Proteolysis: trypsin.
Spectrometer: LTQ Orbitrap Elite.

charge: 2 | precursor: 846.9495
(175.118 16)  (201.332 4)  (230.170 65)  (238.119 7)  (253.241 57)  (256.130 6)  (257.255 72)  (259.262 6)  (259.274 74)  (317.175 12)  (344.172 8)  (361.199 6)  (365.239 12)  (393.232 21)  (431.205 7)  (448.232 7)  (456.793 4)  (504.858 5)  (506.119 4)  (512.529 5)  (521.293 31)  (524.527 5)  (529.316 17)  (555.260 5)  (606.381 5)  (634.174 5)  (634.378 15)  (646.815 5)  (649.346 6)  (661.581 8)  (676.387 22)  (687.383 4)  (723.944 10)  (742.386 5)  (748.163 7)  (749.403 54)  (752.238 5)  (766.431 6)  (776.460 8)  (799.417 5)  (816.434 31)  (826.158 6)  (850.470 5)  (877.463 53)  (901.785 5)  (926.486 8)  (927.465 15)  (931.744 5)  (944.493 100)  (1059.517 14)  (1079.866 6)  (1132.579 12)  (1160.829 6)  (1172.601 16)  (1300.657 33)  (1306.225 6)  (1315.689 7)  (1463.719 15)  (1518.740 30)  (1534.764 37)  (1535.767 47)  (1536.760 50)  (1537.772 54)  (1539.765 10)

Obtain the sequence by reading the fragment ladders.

Precursor m/z 846.9495, charge 2+, neutral mass 1691.884 Da.

y ions: C-terminus first, starting mass water plus a proton (19.018):
y1 175.118: +156.100 = R
y2 361.199: +186.081 = W
y3 448.232: +87.033 = S
y ion 816.434: +368.202 = an open gap
y ion 944.493: +128.059 = Q
y ion 1059.517: +115.024 = D
y ion 1172.601: +113.084 = L/I
y ion 1300.657: +128.056 = Q
Last y ion to whole peptide (MH+): 392.23 = Y with the terminal +229.16

Starting from a proton (1.007), the b series reads from the N-terminus:
b1 393.232: +392.225 = Y with the terminal +229.16
b2 521.293: +128.061 = Q
b3 634.378: +113.085 = L/I
b4 749.403: +115.025 = D
b5 877.463: +128.060 = Q
b ion 1132.579: +255.116 = an open gap

Joining the ladders at b 1132.579 and y 448.232: 113.09 = L/I

These singly charged ions give only part of the sequence: (+229.16)-YQLDQ[gap 255.116]LSWR. L = Leu or Ile.

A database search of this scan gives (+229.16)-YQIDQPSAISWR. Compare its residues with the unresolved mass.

255.116: PSA, 255.122 by calculation
The whole peptide comes to 1691.883 Da, against 1691.884 measured.

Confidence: 99%
Peaks accounted for: 175.118 = y1, 361.199 = y2, 448.232 = y3, 816.434 = y7, 944.493 = y8, 1059.517 = y9, 1172.601 = y10, 1300.657 = y11, 393.232 = b1, 521.293 = b2, 634.378 = b3, 749.403 = b4, 877.463 = b5, 1132.579 = b8, 344.172 = y2-NH3, 431.205 = y3-NH3, 799.417 = y7-NH3, 926.486 = y8-H2O, 927.465 = y8-NH3, 1315.689 = b10-NH3, 365.239 = a1, 606.381 = a3, 238.119 = int. PSA-H2O, 256.130 = int. PSA, 230.170 = cleaved tag